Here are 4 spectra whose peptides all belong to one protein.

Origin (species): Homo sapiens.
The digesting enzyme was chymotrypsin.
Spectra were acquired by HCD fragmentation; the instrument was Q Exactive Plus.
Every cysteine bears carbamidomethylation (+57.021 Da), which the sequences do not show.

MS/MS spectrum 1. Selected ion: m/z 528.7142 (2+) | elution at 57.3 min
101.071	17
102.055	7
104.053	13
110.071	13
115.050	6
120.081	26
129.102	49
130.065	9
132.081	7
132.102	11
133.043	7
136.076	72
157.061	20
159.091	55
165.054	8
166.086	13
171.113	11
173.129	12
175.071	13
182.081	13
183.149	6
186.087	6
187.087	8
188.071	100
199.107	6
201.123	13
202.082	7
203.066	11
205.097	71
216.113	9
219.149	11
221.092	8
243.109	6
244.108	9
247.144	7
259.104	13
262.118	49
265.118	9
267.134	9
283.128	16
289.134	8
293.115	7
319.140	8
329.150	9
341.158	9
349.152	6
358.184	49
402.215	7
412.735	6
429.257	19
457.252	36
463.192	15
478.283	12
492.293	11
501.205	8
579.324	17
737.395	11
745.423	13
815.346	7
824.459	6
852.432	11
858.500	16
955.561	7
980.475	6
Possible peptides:
1. YGQGGMSGGGW (0.99)
What each peak is: Imm-Q 101.071, Imm-M 104.053, Imm-Y 136.076, Imm-W 159.091, y1-H2O 187.087, SGG internal 202.082, y1 205.097, b2 221.092, GQG internal 243.109, y2-H2O 244.108, SGGG internal 259.104, y2 262.118, y3 319.140, b3 349.152, b5 463.192
Another precursor seems to contribute: TPLERVQTL [z=2] - y1 132.102, b2 199.107, y6 745.423, b7 824.459, y7 858.500, y8 955.561

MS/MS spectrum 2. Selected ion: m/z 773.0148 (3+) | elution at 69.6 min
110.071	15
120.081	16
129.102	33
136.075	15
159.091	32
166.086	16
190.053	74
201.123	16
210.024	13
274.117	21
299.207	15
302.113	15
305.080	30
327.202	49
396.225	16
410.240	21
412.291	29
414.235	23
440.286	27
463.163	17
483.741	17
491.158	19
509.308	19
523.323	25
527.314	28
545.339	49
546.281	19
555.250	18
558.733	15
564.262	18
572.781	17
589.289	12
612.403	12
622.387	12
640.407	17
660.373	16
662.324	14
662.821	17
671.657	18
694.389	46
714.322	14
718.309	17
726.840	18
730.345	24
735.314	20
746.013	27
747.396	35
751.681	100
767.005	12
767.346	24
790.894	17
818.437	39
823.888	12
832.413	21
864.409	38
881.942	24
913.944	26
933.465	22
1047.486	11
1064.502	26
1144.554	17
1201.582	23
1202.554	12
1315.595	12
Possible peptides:
1. (ac)-M(ox)DWVM(ox)KHNGPNDASDGTVRL (0.99)
What each peak is: Imm-H 110.071, Imm-W 159.091, b1 190.053, TV internal 201.123, DW-CO internal 274.117, DW internal 302.113, b2 305.080, a3 463.163, b3 491.158, y5 545.339, b8++ 558.733, y11-NH3++ 564.262, y11++ 572.781, y6 660.373, y18+++ 671.657, y14++ 726.840, y7 747.396, prec-CH4SO+++ 751.681, prec-H2O+++ 767.005, prec-NH3+++ 767.346, y15++ 790.894, y8 818.437, y16-CH4SO++ 832.413, y16++ 864.409, y17-CH4SO++ 881.942, y17++ 913.944, y9 933.465, y19++ 1064.502, y11 1144.554, y12 1201.582

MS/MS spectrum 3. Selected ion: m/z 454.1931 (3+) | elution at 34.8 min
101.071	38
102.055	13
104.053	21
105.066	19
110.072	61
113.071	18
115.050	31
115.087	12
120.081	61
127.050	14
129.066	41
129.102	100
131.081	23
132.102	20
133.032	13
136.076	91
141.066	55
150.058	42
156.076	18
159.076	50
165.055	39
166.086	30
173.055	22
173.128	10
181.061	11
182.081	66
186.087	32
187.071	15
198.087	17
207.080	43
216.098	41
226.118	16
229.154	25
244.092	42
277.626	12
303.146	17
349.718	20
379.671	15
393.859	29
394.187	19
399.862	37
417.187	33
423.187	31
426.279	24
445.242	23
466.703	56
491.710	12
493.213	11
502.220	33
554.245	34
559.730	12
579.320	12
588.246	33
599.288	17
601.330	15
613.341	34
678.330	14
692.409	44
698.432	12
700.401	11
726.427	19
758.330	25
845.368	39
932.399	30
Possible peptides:
1. GGAGDASSGFHGGHF (0.99)
What each peak is: Imm-H 110.072, b2 115.050, Imm-F 120.081, y1 166.086, b3 186.087, AGD internal 244.092, y5++ 277.626, y2 303.146, y7++ 379.671, y4 417.187, y8++ 423.187, y9++ 466.703, y10-H2O++ 493.213, y10++ 502.220, y5 554.245, y11++ 559.730, y12++ 588.246, y7 758.330, y8 845.368, y9 932.399

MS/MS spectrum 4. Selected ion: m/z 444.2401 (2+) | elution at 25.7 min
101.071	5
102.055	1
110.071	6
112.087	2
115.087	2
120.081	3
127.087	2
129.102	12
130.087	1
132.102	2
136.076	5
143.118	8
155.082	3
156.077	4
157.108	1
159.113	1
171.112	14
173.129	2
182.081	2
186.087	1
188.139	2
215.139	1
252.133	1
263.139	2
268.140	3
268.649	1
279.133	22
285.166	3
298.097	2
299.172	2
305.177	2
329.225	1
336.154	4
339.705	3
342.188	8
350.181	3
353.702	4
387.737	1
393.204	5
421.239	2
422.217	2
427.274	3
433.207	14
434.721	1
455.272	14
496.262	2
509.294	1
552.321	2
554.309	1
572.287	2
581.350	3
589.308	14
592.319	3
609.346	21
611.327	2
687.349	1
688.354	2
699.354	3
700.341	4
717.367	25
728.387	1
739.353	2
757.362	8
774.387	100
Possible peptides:
1. LGQRPGPY (0.99)
What each peak is: Imm-Q 101.071, Imm-R-NH3 112.087, PG-CO internal 127.087, Imm-Y 136.076, a2 143.118, PG internal 155.082, b2 171.112, y1 182.081, GQ internal 186.087, PGP internal 252.133, y2 279.133, QR internal 285.166, b3 299.172, b6++ 305.177, y3 336.154, GQR internal 342.188, b7++ 353.702, a4 427.274, y4 433.207, b4 455.272, b5 552.321, y5-NH3 572.287, a6 581.350, y5 589.308, b6-NH3 592.319, b6 609.346, y6-NH3 700.341, y6 717.367, y7-NH3 757.362, y7 774.387

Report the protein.
Heterogeneous nuclear ribonucleoprotein H3 (HNRNPH3, P31942).

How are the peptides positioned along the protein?
MDWVMKHNGPNDASDGTVRL (1-20), LGQRPGPY (107-114), GGAGDASSGFHGGHF (182-196), YGQGGMSGGGW (332-342).

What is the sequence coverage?
Coverage = 54/346 residues = 16%.